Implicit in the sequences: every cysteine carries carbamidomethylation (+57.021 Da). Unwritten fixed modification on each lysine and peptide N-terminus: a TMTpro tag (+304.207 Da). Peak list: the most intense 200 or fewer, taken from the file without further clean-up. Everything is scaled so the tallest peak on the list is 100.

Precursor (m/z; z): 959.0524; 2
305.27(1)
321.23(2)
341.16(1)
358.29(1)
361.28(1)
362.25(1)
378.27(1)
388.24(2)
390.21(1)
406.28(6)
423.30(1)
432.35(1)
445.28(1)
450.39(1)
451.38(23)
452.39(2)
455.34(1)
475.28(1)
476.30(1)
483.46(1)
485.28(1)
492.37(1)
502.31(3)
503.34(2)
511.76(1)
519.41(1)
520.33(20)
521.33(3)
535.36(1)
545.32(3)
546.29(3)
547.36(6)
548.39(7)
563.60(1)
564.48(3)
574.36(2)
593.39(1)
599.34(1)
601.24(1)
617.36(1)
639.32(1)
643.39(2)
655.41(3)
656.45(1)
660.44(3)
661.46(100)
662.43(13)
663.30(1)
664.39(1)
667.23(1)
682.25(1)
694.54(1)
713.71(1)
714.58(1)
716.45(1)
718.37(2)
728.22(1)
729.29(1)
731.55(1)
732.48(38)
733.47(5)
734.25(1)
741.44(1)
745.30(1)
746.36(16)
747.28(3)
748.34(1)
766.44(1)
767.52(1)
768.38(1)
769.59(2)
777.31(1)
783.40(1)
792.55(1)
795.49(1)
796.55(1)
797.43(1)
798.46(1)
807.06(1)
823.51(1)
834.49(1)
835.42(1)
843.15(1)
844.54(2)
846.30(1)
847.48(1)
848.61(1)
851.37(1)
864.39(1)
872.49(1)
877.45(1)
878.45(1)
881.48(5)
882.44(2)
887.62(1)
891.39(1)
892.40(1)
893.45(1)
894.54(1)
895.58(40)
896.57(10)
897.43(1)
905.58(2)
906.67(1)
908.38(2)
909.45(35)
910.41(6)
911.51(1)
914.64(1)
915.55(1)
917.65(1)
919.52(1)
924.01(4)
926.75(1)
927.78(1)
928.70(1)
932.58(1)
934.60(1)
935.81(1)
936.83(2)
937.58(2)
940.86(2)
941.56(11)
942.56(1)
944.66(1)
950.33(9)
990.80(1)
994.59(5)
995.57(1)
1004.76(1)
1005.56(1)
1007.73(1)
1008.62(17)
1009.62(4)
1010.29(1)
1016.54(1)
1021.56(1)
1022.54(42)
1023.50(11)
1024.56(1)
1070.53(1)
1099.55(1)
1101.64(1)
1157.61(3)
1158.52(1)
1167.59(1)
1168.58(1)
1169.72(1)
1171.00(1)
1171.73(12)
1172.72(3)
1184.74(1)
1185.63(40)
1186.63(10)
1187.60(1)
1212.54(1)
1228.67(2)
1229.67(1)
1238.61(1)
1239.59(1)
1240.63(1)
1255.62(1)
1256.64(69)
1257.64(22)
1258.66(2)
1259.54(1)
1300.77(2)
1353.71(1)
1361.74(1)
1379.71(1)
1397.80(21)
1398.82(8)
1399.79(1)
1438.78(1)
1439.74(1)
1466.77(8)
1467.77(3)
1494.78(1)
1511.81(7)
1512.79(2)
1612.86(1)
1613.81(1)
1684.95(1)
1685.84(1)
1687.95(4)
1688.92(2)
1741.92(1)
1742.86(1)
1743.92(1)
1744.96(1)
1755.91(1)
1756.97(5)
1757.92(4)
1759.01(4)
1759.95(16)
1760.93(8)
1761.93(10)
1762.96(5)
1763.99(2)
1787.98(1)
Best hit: TNPEYIYAPLK
Chance of being right: 99%
Close rivals: none found
PTMs: only the fixed ones | Chemical formula: C78[13C]14H143N15[15N]4O24 | Mass error: -0.1 ppm | Bonds covered: 9 of 10 | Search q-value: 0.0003 | From protein: NF-kappa-B-repressing factor (NKRF, O15226) | Position in protein: 212-222 | Neutral mass: 1916.090 Da
Annotation:
406.28,b1
451.38,y1
452.39,y1 iso1
502.31,b2-H2O
520.33,b2
521.33,b2 iso1
547.36,y2-NH3
564.48,y2
661.46,y3
662.43,y3 iso1
732.48,y4
733.47,y4 iso1
746.36,b4
747.28,b4 iso1
881.48,a5
895.58,y5
896.57,y5 iso1
909.45,b5
910.41,b5 iso1
950.33,parent-H2O^2+
994.59,a6
1008.62,y6
1009.62,y6 iso1
1022.54,b6
1023.50,b6 iso1
1157.61,a7
1171.73,y7
1172.72,y7 iso1
1185.63,b7
1186.63,b7 iso1
1228.67,a8
1256.64,b8
1257.64,b8 iso1
1397.80,y9
1398.82,y9 iso1
1466.77,b10
1467.77,b10 iso1
1511.81,y10
1512.79,y10 iso1

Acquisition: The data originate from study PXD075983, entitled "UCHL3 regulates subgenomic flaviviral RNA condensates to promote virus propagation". The sample derives from Homo sapiens. Sample details: strain: HEK293; material: streptavidin pulldown of cell lysate; extract: biotinylated proteins (BASU proximity labelling, streptavidin enrichment); mixed conditions: ZIKV sfRNA-BoxB or control RNA motif, Zika virus or mock infection. Digestion: trypsin. MS instrument: Q Exactive HF | fragmentation: CID. MS2 resolution: low (0.5 m/z tolerance).